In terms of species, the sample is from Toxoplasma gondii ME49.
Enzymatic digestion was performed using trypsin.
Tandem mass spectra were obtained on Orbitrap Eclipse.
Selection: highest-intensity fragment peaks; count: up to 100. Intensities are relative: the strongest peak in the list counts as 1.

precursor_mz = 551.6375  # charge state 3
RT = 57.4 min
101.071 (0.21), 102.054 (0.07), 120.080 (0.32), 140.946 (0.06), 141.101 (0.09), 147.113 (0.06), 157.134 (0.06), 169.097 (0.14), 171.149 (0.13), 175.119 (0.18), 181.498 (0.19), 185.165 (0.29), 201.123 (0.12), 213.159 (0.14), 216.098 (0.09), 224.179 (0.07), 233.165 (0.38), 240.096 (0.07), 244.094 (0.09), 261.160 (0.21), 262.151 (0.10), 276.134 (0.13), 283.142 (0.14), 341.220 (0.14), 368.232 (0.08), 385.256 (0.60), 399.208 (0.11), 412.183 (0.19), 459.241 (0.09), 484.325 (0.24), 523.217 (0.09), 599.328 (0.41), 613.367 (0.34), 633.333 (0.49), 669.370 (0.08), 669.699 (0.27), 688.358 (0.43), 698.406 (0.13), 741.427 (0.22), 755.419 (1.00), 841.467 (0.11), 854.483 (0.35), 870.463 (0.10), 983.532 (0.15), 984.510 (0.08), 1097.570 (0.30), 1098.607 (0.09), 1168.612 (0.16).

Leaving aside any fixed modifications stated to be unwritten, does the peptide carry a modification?
None to report.

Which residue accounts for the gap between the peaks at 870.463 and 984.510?
The residue matching the gap of 114.047 is asparagine (N), residue mass 114.043.

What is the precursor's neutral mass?
Result 1651.891 Da; calc: (m/z − 1.00728) × 3.

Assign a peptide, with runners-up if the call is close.
1) LVQSQLNEQEVPLR: 99%

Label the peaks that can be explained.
[(101.071, "Imm-Q"), (102.054, "Imm-E"), (175.119, "y1"), (185.165, "a2"), (213.159, "b2"), (341.220, "b3"), (368.232, "y3-NH3"), (385.256, "y3"), (484.325, "y4"), (613.367, "y5"), (741.427, "y6"), (870.463, "y7"), (984.510, "y8")]
Probably co-isolated: LFQPANEVGVSLHSR, charge 3, m/z 551.96; its peaks: b2 261.160, y2 262.151, y3 399.208, y5 599.328, y7 755.419, y8 854.483, y9 983.532, y10 1097.570, y11 1168.612